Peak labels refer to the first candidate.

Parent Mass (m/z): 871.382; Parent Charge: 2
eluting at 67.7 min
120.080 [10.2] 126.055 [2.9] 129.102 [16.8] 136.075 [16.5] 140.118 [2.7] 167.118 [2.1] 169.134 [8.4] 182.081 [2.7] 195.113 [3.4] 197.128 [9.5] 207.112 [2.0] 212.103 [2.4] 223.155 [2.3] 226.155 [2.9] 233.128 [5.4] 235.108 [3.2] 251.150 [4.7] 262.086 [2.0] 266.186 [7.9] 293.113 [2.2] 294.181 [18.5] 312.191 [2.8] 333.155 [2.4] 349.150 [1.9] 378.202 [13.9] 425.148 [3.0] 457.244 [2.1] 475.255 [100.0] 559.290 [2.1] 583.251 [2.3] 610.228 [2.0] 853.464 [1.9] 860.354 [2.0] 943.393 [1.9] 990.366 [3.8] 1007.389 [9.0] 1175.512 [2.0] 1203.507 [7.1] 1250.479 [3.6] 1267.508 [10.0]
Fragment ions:
Imm-Y	136.075
int(PP-CO)	167.118
int(PV-CO)	169.134
y1	182.081
int(PP)	195.113
int(PV)	197.128
a2	207.112
b2	235.108
int(NM[+15.9949])	262.086
int(PPV)	294.181
int(YGQ)	349.150
y3	378.202
int(YNM[+15.9949])	425.148
y4-H2O	457.244
y4	475.255
b5	583.251
b7	860.354
b8-CH4SO	943.393
b8-NH3	990.366
b8	1007.389
b10-CH4SO	1203.507
b10-NH3	1250.479
b10	1267.508
Candidates:
#1 YAYGQYNM[+15.9949]PYPPVY (prob. 0.99)
PTMs: oxidation on M8
Chemical formula: C84H108N16O23S
Calculated monoisotopic mass: 1740.7494 Da
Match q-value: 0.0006
Protein: Programmed cell death 6-interacting protein (PDCD6IP, Q8WUM4)
Organism: Homo sapiens
Precursor neutral mass: 1740.749 Da

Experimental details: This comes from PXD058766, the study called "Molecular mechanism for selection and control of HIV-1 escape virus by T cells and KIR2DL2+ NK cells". Species in the dataset: Homo sapiens and Human immunodeficiency virus 1. Sample conditions: strain: CD4.221-C*12:02; material: B lymphoblastoid cells; treatment: HIV-1 NL4-3 PolV472A infection; genotype: virus Pol V472A mutant; time: 3 days post infection; extract: HLA class I peptides (W6/32 immunoprecipitation); fraction: even fraction pool. Enzyme: none (no digestion step). Mass spectrometer: Q Exactive HF.